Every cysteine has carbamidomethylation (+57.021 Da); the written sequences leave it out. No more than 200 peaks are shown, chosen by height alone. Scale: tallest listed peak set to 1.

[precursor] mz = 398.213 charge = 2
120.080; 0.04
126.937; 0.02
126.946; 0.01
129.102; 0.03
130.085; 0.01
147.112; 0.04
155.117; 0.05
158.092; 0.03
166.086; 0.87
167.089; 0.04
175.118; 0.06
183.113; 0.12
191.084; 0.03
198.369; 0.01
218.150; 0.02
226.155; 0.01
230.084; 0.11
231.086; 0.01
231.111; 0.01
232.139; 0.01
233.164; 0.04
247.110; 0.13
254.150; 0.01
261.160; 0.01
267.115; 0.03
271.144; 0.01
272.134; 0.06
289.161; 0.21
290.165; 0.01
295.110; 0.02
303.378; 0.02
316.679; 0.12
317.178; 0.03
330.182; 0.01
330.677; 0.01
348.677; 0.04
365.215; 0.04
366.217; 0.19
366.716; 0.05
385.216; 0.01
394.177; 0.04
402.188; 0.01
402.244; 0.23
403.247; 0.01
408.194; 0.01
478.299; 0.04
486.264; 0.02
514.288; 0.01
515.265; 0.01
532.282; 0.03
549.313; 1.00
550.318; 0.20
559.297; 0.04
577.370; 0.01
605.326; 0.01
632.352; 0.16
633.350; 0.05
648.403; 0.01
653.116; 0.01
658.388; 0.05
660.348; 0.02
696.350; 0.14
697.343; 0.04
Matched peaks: 175.118 = y1 +R; 232.139 = y2 +G; 402.244 = y4 +AV; 549.313 = y5 +F; 696.350 = y6 +M[Oxidation]; 348.677 = y6^2; 247.110 = b2 +VM[Oxidation]; 394.177 = b3 +F; 158.092 = y1-17; 385.216 = y4-17; 532.282 = y5-17; 632.352 = y6-64; 316.679 = y6-64^2; 183.113 = b2-64; 330.182 = b3-64; 267.115 = internal M[Oxidation]F-28; 295.110 = internal M[Oxidation]F; 120.080 = F immonium; 317.178 = y6-64^2 M+1; 403.247 = y4 M+1; 550.318 = y5 M+1; 633.350 = y6-64 M+1
Sequence: VM[Oxidation]FAVGR, probability 0.95
PTMs: oxidation on M2 | Bonds covered: 5 of 6 | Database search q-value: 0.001

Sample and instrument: Enzyme: trypsin. How were the ions fragmented? By HCD.